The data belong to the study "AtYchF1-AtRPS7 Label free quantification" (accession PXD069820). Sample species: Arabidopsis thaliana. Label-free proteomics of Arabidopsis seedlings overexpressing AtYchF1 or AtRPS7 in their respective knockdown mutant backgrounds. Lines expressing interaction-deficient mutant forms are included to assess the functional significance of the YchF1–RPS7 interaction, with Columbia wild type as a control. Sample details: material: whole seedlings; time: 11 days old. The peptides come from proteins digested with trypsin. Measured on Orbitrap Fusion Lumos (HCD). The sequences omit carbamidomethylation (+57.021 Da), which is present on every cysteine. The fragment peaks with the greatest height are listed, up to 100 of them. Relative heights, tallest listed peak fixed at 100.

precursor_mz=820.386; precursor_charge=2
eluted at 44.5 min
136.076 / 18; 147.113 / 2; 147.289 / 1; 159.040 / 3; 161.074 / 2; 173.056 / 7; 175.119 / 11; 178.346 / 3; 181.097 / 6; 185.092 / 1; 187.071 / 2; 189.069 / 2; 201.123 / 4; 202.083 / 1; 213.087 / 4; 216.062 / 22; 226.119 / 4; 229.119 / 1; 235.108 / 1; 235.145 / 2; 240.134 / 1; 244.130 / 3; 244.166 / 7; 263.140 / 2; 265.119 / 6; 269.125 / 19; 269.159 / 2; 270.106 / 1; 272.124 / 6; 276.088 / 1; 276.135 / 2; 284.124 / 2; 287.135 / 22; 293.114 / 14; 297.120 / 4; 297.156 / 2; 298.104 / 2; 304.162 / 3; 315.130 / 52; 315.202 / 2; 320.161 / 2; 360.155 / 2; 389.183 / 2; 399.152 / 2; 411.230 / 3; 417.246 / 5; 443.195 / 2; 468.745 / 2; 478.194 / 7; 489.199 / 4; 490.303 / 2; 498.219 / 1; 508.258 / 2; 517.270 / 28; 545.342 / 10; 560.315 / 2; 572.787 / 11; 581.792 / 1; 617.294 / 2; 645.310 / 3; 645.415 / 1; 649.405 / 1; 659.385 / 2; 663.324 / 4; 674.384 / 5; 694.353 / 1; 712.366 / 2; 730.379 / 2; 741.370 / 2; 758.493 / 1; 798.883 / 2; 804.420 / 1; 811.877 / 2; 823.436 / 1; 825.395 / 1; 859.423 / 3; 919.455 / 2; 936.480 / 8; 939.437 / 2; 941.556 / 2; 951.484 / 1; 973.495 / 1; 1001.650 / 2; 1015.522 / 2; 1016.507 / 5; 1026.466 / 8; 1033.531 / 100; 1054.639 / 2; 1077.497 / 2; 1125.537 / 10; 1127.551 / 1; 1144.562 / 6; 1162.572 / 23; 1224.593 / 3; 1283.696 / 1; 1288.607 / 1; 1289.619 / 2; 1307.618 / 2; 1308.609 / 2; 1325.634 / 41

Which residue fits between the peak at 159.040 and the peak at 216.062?
A gap of 57.022 fits glycine (G), residue mass 57.021.

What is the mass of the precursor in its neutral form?
Taking the proton mass 1.00728 off the m/z and then multiplying by 2 gives 1638.757 Da.

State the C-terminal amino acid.
Arginine (R)

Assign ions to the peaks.
imm(Y)	136.076
b_1	159.040
y_1	175.119
int PD-28	185.092
int PD	213.087
b_2	216.062
int VY-28	235.145
int VY	263.140
int YE-28	265.119
a_3	287.135
int YE	293.114
b_3-18	297.120
y_2	304.162
b_3	315.130
int GVY	320.161
int PDF	360.155
y_6^2	411.230
y_3	417.246
y_7^2	468.745
b_4	478.194
int EPDF	489.199
y_8^2	517.270
y_4	545.342
y_9-18^2	572.787
y_9^2	581.792
int PDFEK	617.294
y_10^2	663.324
y_5	674.384
int PDFEKL	730.379
y_12^2	741.370
y_6-17	804.420
precursor-17^2	811.877
y_7-17	919.455
y_7	936.480
y_8-18	1015.522
y_8-17	1016.507
y_8	1033.531
y_9-18	1144.562
y_9	1162.572
y_10-18	1307.618
y_10-17	1308.609
y_10	1325.634

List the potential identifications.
{"[Carbamyl]-DGVYEPDFEKLER": "fairly high, 90%"}

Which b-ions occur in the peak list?
b1, b2, b3 and b4.

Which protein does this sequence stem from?
Chlorophyll a-b binding protein, chloroplastic (AN1_LOCUS1714, A0A654EA44), residues 211 to 223; it is shared, with other genes numbering 3.

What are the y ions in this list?
y1, y2, y3, y4, y5, y6, y7, y8, y9, y10 and y12.